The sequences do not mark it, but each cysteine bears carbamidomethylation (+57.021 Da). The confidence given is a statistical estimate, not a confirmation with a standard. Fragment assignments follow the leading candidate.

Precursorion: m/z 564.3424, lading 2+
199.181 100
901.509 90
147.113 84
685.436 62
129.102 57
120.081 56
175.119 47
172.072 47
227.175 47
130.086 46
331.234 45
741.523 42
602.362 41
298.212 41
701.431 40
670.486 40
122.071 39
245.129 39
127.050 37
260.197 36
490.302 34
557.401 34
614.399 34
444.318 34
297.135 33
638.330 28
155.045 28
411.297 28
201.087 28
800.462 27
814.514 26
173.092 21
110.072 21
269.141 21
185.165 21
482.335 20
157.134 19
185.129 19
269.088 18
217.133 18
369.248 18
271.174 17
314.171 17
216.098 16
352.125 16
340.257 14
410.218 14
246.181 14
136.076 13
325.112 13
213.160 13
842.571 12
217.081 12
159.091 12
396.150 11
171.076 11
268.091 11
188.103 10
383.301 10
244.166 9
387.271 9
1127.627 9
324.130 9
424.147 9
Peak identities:
m/z 147.113: y1
m/z 260.197: y2
m/z 331.234: y3
m/z 444.318: y4
m/z 557.401: y5
m/z 670.486: y6
m/z 741.523: y7
m/z 842.571: y8
m/z 172.072: b2
m/z 129.102: y1-H2O
m/z 130.086: y1-NH3
m/z 155.045: b2-NH3
m/z 269.088: b3-NH3
m/z 298.212: int ALL
m/z 340.257: int LLL
m/z 411.297: int ALLL
Proposed sequence: GNNTALLLAIK
Assignment confidence: 99%
Formula: C50H90N14O15
Calculated mass: 1126.6710 Da
Precursor mass error: -0.7 ppm
Bond coverage: 9 of 10
Residues whose order the peaks leave open: G1-N2

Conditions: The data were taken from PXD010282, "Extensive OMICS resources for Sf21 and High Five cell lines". The study's record names Spodoptera frugiperda and Trichoplusia ni. Sample conditions: strain: Sf21; material: cells; extract: tryptic peptides, high pH reversed-phase prefractionated; method: MaxQuant Andromeda peak list, HCD FTMS. The enzyme used for digestion was trypsin. Fragment m/z values are singly charged equivalents where a charge could be assigned, and as recorded otherwise.